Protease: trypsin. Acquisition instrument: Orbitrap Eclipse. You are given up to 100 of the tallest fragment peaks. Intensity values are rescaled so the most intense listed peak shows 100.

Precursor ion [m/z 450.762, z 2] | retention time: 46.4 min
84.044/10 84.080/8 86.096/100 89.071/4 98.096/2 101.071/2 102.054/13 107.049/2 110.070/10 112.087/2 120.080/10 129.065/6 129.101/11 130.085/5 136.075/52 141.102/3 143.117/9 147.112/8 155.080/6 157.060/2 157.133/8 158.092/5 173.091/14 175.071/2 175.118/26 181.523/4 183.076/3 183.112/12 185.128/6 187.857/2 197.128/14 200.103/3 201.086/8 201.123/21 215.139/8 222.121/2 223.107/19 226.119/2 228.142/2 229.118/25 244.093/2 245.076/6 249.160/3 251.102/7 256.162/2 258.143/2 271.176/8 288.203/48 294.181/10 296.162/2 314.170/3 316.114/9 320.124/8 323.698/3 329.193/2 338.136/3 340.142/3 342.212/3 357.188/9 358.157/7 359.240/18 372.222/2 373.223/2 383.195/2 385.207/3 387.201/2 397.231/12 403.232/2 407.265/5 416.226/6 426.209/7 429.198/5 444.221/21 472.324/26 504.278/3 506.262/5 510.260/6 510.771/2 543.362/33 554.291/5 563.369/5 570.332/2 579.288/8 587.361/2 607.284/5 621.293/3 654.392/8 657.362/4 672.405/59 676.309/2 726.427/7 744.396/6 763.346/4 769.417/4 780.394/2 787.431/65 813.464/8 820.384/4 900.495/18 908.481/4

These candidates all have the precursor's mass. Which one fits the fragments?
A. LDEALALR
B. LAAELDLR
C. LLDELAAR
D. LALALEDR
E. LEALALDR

A - LDEALALR. Matched b and y ions: 10 for A, 7 for B, 2 for C, 3 for D and 6 for E.

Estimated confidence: 0.99
Fragment matches: y1 at 175.118, y2 at 288.203, y3 at 359.240, y4 at 472.324, y5 at 543.362, y6 at 672.405, y7 at 787.431, b2 at 229.118, b3 at 358.157, b4 at 429.198, y1-NH3 at 158.092, y2-NH3 at 271.176, y3-NH3 at 342.212, y6-H2O at 654.392, y7-H2O at 769.417, a2 at 201.123, internal AL-CO at 157.133, internal EA-CO at 173.091, internal EA-H2O at 183.076, internal AL at 185.128, internal EA at 201.086, internal DE at 245.076, internal EAL-H2O at 296.162, internal EAL at 314.170, internal DEA at 316.114, internal EALA at 385.207, Imm-E-H2O at 84.044, Imm-L/I at 86.096, Imm-E at 102.054, Imm-R-NH3 at 112.087
Likely interfering peptide: RAESYSSYIFK, 3+, precursor 450.89. Ions: y1 at 147.112, y2 at 294.181, b3 at 357.188, y3 at 407.265, b4 at 444.221, y4 at 570.332, b5 at 607.284, y5 at 657.362, y6 at 744.396